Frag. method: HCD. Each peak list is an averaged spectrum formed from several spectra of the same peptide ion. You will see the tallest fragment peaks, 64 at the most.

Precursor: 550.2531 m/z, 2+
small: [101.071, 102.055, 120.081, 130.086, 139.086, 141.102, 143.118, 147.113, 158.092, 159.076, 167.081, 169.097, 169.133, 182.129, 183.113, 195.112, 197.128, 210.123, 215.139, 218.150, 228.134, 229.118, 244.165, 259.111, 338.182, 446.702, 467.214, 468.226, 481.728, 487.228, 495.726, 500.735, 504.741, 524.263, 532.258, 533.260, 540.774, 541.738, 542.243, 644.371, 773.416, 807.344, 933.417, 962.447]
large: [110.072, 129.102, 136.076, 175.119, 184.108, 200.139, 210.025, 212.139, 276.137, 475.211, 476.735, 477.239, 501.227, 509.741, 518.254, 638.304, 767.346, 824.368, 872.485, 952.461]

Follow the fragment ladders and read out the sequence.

Precursor (2+) at m/z 550.2531: neutral mass 1098.492 Da.

y series (read from the C-terminus; start 19.018, water plus a proton):
y1 175.119: +156.101 = R
y2 338.182: +163.063 = Y
y3 524.263: +186.081 = W
y4 638.304: +114.041 = N
y5 767.346: +129.042 = E
y6 824.368: +57.022 = G
y7 952.461: +128.093 = K
Spacing between the final y ion and MH+: 147.04 = M(+15.99)

This spectrum was matched to M(+15.99)KGENWYR, which has a computed mass of 1098.492 Da.

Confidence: near certain, 99%
Peak annotations:
- 102.06: immonium E
- 136.08: immonium Y
- 158.09: y1-NH3
- 175.12: y1
- 212.14: b2-CH4SO
- 259.11: b2-NH3
- 276.14: b2
- 338.18: y2
- 468.23: y7-NH3²⁺
- 476.74: y7²⁺
- 518.25: parent-CH4SO²⁺
- 524.26: y3
- 541.74: parent-NH3²⁺
- 638.30: y4
- 767.35: y5
- 807.34: y6-NH3
- 824.37: y6
- 952.46: y7